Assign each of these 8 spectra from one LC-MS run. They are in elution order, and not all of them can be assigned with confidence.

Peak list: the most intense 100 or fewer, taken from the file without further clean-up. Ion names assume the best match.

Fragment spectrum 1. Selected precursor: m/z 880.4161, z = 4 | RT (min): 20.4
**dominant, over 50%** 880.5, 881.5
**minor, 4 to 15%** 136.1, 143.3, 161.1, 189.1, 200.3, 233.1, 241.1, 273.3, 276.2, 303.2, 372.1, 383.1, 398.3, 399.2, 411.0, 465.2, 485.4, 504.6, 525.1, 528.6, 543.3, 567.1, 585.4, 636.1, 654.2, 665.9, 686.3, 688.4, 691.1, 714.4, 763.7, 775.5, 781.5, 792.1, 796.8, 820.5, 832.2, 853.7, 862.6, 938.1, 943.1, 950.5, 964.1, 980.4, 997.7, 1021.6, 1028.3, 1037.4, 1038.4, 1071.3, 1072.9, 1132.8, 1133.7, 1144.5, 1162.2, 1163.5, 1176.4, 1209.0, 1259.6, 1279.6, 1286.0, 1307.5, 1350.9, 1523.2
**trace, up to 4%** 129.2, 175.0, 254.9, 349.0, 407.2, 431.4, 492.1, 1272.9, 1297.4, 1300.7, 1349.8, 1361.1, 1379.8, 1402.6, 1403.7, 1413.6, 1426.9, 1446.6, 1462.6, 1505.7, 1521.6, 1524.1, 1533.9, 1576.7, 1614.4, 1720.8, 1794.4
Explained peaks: 276.2 = y2 +EK | 585.4 = y5 +PVL | 1132.8 = y10 | 1521.6 = y15 | 1720.8 = y17 +QA | 136.1 = b2 2+ +NR | 407.2 = b8 2+ | 714.4 = b15 2+ | 964.1 = b20 2+ | 1028.3 = b22 2+ +AG | 1286.0 = b28 2+ | 1350.9 = b29 2+ +E | 129.2 = y1-H2O | 372.1 = y3-NH3 | 1446.6 = y14-H2O | 1209.0 = y25-H2O 2+ | 796.8 = y16 2+ or b26 3+ | 1133.7 = y10 M+1
Shortlist:
1. NRGSGFGHN(deam)GVDGNGVGQSQAGSGSTPSEPHPVLEK (confidence 0.55)
2. NRGSGFGHNGVDGN(deam)GVGQSQAGSGSTPSEPHPVLEK (confidence 0.35)

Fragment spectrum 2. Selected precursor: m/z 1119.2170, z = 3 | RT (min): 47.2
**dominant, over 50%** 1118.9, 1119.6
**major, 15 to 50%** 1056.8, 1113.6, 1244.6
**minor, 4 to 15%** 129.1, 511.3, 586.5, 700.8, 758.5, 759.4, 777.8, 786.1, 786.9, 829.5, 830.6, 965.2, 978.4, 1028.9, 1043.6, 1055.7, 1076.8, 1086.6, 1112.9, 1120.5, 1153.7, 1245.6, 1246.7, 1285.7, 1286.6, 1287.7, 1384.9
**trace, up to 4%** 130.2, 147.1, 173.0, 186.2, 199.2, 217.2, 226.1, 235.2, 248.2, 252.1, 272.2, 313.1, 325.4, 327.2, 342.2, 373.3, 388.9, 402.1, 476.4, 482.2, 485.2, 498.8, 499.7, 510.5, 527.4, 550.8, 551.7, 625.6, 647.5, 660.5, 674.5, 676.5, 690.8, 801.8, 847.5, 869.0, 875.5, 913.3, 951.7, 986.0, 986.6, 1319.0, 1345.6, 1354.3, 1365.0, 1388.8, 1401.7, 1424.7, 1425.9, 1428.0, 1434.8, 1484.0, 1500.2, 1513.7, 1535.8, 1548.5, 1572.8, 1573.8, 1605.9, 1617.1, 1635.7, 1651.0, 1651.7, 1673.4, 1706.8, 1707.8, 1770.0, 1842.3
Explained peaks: 147.1 = y1 +K | 674.5 = y5 | 550.8 = y9 2+ | 586.5 = y10 2+ +A | 1286.6 = y11 +D | 1572.8 = y14 +GQT | 978.4 = y18 2+ | 1028.9 = y19 2+ +T | 1434.8 = y26 2+ | 1401.7 = b12 | 129.1 = y1-H2O | 342.2 = b3-H2O | 1113.6 = precursor-H2O 3+ | 1573.8 = y14 M+1
Shortlist:
1. ETEQDRPSQNN(deam)TIGLVGQTDAPEVTREELK (confidence 0.20)
2. ETEQDRPSQN(deam)NTIGLVGQTDAPEVTREELK (confidence 0.15)
3. ETEQDRPSQNNTIGLVGQTDAPEVTREELK isolated at M+1 (confidence 0.05)

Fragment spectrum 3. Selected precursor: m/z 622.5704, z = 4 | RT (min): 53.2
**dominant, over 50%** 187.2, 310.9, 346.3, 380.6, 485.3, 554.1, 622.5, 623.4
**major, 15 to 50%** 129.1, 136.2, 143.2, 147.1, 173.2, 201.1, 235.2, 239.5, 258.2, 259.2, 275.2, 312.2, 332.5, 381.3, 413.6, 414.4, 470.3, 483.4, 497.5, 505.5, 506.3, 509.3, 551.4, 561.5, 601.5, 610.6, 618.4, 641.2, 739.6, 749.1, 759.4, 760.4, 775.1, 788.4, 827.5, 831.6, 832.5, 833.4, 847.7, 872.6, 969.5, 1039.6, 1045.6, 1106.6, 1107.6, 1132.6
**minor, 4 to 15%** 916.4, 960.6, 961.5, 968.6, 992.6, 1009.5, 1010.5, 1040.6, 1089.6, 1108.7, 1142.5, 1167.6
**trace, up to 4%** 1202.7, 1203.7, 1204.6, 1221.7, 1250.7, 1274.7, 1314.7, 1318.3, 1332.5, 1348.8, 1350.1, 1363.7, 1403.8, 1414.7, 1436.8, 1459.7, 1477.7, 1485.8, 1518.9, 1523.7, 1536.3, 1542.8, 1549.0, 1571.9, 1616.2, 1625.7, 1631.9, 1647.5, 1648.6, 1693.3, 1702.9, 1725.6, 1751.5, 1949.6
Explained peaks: 147.1 = y1 +K | 275.2 = y2 +Q | 551.4 = y4 +FE | 759.4 = y6 +HA | 872.6 = y7 +I | 1009.5 = y8 +H | 505.5 = y8 2+ | 1106.6 = y9 +P | 554.1 = y9 2+ | 610.6 = y10 2+ +L | 1348.8 = y11 +E | 1477.7 = y12 +E | 739.6 = y12 2+ | 775.1 = y13 2+ +A | 831.6 = y14 2+ +L | 310.9 = b5 2+ | 346.3 = b6 2+ +A | 413.6 = b7 2+ +C[+31.9898] | 470.3 = b8 2+ +L | 129.1 = y1-H2O | 1089.6 = y9-NH3 | 1202.7 = y10-NH3 | 601.5 = y10-H2O 2+ | 561.5 = b10-H2O 2+ | 1250.7 = b11-H2O | 1363.7 = b12-H2O | 380.6 = b10 3+ or y6 2+ | 992.6 = b9-H2O or y8-NH3 | 618.4 = precursor-H2O 4+ | 1107.6 = y9 M+1
Shortlist:
1. HRLVNAC[+31.9898]LAEELPHIHAFEQK (confidence 0.40)

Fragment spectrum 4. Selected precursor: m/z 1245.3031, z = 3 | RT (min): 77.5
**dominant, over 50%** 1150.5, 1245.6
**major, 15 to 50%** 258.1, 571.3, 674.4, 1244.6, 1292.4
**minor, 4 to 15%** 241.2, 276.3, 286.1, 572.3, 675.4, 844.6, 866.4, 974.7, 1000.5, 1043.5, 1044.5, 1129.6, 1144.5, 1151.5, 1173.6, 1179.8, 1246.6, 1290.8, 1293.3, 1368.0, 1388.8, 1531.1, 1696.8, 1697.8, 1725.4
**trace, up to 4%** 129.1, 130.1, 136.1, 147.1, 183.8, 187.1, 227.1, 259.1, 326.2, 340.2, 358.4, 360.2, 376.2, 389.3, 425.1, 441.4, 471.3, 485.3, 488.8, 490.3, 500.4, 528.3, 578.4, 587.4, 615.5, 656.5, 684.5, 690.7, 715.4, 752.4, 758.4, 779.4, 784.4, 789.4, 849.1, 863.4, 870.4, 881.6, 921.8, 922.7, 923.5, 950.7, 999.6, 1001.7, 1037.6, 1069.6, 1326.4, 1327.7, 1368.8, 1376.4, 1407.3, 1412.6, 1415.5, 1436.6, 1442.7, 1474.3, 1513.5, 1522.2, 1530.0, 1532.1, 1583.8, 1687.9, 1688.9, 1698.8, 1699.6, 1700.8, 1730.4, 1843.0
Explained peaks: 147.1 = y1 +K | 276.3 = y2 +E | 389.3 = y3 +I | 490.3 = y4 +T | 674.4 = y6 +PS | 789.4 = y7 +D | 1173.6 = y10 +LRD | 587.4 = y10 2+ | 1687.9 = y15 | 844.6 = y15 2+ | 950.7 = y17 2+ +LV | 1179.8 = y21 2+ | 1292.4 = y23 2+ +PK | 1368.0 = y24 2+ +C[+47.9847] | 1725.4 = y30 2+ | 1150.5 = y30 3+ | 286.1 = b2 +WV | 863.4 = b7 | 1000.5 = b8 +H | 974.7 = b16 2+ | 1531.1 = b26 2+ | 129.1 = y1-H2O | 258.1 = a2 or y2-H2O | 1043.5 = y9-NH3 or b18-H2O 2+ | 675.4 = y6 M+1 | 1001.7 = b8 M+1 | 1688.9 = y15 M+1
Shortlist:
1. WVPEITHHC[+47.9847]PKTPFLLVGTQIDLRDDPSTIEK (confidence 0.40)

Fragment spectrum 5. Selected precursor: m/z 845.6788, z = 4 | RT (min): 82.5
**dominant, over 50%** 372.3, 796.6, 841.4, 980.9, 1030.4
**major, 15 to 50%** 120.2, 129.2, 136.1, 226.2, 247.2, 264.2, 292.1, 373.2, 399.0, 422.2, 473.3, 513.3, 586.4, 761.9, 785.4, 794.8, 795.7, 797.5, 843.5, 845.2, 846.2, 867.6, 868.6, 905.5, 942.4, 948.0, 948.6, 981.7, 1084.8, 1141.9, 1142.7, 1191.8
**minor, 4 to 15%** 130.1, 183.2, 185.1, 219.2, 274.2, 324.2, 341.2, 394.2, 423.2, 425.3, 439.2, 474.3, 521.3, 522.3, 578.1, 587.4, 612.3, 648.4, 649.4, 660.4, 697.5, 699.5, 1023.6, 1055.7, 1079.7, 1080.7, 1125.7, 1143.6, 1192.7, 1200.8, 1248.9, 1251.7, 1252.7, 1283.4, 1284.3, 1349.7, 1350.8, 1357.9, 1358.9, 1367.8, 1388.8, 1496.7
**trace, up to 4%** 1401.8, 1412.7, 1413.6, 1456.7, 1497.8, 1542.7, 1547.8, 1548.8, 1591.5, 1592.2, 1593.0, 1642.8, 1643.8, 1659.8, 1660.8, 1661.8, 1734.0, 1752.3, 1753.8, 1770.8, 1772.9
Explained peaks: 372.3 = y3 +PQK | 473.3 = y4 +T | 586.4 = y5 +I | 699.5 = y6 +L | 399.0 = y7 2+ +P | 867.6 = y8 +A | 1079.7 = y10 +VI | 1251.7 = y12 +GD | 785.4 = y21 3+ | 843.5 = y23 3+ +CA | 905.5 = y24 3+ +W | 948.0 = y25 3+ +Q | 980.9 = y26 3+ +V | 292.1 = b2 +QY | 439.2 = b3 +F | 1659.8 = b13 | 129.2 = y1-H2O | 274.2 = b2-H2O | 422.2 = b3-NH3 | 521.3 = b4-NH3 | 648.4 = b5-H2O | 1642.8 = b13-NH3 | 1055.7 = b17-H2O 2+ | 264.2 = a2 | 796.6 = y7 or y15 2+ | 120.2 = imm F | 136.1 = imm Y | 373.2 = y3 M+1 | 423.2 = b3-NH3 M+1 | 474.3 = y4 M+1 | 587.4 = y5 M+1 | 868.6 = y8 M+1 | 1080.7 = y10 M+1 | 1252.7 = y12 M+1 | 1643.8 = b13-NH3 M+1 | 1660.8 = b13 M+1
Shortlist:
1. QYFVQWCADRNFTKPQDGDVIAPLITPQK isolated at M+1 (confidence 0.35)
2. QYFVQWCADRN[+0.9840]FTKPQDGDVIAPLITPQK (confidence 0.25)
3. QYFVQWCADRNFTKPQ[+0.9840]DGDVIAPLITPQK (confidence 0.10)

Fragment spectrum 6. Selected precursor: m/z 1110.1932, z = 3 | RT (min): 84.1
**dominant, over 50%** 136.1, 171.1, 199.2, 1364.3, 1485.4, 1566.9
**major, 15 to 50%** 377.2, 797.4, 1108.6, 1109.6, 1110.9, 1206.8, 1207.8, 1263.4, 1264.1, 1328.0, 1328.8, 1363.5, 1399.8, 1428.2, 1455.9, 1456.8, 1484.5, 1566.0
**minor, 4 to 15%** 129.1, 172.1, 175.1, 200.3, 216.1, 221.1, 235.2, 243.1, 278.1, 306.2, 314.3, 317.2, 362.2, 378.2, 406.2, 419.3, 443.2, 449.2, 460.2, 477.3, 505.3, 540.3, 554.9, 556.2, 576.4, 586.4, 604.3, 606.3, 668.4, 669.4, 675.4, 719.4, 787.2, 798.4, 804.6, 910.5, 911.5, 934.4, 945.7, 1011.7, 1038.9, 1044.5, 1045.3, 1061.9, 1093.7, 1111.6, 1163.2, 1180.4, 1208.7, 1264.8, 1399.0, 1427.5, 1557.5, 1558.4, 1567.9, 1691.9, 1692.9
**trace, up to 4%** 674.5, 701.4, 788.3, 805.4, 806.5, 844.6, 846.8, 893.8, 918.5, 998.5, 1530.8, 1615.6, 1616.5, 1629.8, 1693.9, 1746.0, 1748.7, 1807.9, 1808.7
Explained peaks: 175.1 = y1 +R | 306.2 = y2 +M | 377.2 = y3 +A | 540.3 = y4 +Y | 668.4 = y5 +Q | 797.4 = y6 +E | 910.5 = y7 +L | 934.4 = y16 2+ | 1163.2 = y21 2+ | 1206.8 = y22 2+ +S | 1263.4 = y23 2+ +I | 1328.0 = y24 2+ +E | 1363.5 = y25 2+ +A | 1399.0 = y26 2+ +A | 1427.5 = y27 2+ +G | 1455.9 = y28 2+ +G | 1484.5 = y29 2+ +G | 1566.0 = y30 2+ +Y | 1044.5 = y30 3+ | 199.2 = b2 +VV | 362.2 = b3 +Y | 419.3 = b4 +G | 604.3 = b7 +GGA | 675.4 = b8 +A | 804.6 = b9 +E | 586.4 = b7-H2O | 1530.8 = b17-H2O | 171.1 = a2 | 505.3 = a6 | 576.4 = a7 | 136.1 = imm Y | 798.4 = y6 M+1 | 805.4 = b9 M+1 | 911.5 = y7 M+1
Shortlist:
1. VVYGGGAAEISCALAVSQEADKCP[+15.9949]T[-18.0106]LEQYAMR (confidence 0.40)

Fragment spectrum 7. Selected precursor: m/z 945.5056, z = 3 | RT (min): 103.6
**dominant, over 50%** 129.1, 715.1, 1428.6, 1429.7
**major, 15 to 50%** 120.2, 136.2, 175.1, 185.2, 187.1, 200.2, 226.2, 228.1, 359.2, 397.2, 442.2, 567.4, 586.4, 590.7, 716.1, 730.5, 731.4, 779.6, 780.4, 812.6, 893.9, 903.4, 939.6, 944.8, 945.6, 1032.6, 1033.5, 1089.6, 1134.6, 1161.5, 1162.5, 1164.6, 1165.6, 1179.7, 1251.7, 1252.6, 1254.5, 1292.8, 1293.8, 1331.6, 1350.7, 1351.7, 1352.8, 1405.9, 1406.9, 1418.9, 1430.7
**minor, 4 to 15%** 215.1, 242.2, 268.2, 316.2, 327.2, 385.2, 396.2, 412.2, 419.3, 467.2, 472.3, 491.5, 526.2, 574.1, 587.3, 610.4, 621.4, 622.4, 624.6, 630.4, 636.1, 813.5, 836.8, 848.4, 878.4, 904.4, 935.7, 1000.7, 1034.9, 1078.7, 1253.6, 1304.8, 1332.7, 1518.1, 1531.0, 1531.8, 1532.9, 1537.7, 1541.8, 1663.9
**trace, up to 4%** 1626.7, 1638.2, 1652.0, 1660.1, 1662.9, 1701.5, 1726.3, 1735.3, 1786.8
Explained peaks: 175.1 = y1 +R | 467.2 = y3 +YE | 630.4 = y4 +Y | 903.4 = y7 +GSE | 1032.6 = y8 +E | 1161.5 = y9 +E | 1331.6 = y11 +GL | 1428.6 = y12 +P | 715.1 = y12 2+ | 1541.8 = y13 +L | 215.1 = b2 +TL | 610.4 = b6 | 1179.7 = b12 | 590.7 = b12 2+ | 1292.8 = b13 +I | 1405.9 = b14 +L | 187.1 = a2 | 136.2 = imm Y | 904.4 = y7 M+1 | 1033.5 = y8 M+1 | 1162.5 = y9 M+1 | 1293.8 = b13 M+1 | 1332.7 = y11 M+1 | 1406.9 = b14 M+1 | 1429.7 = y12 M+1
Shortlist:
1. TLKPGLQGLLTGILPGLEEGSEYYER isolated at M+1 (confidence 0.98)

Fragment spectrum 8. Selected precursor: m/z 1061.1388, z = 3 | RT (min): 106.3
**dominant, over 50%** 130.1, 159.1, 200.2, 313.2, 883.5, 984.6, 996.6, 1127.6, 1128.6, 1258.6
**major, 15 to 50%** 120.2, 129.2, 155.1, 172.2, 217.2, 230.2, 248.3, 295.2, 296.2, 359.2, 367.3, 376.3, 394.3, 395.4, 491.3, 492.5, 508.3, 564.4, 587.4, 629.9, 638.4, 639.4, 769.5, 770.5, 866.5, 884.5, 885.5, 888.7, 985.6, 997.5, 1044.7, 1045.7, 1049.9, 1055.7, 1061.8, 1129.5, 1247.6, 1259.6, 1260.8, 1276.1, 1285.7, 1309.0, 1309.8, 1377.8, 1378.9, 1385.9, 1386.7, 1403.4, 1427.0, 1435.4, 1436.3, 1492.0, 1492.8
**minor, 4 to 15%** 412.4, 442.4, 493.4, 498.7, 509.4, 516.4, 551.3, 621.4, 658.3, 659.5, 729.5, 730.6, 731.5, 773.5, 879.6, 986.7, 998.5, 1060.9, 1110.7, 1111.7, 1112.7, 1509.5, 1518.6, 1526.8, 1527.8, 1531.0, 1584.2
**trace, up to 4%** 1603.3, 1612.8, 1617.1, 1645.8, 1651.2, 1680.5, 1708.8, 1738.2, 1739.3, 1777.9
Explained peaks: -
Shortlist: unassigned

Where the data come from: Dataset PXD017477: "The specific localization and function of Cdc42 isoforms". Species of origin: Homo sapiens. Sample details: strain: HEK; material: cell lysate; extract: GFP-Trap immunoprecipitation, on-bead trypsin/LysC digest; time: 2 days after transfection. Proteins were subjected to digestion with trypsin. The fragmentation method was HCD, and the measurements were made on Orbitrap Fusion. The fragment scans are low resolution (about ±0.5 m/z).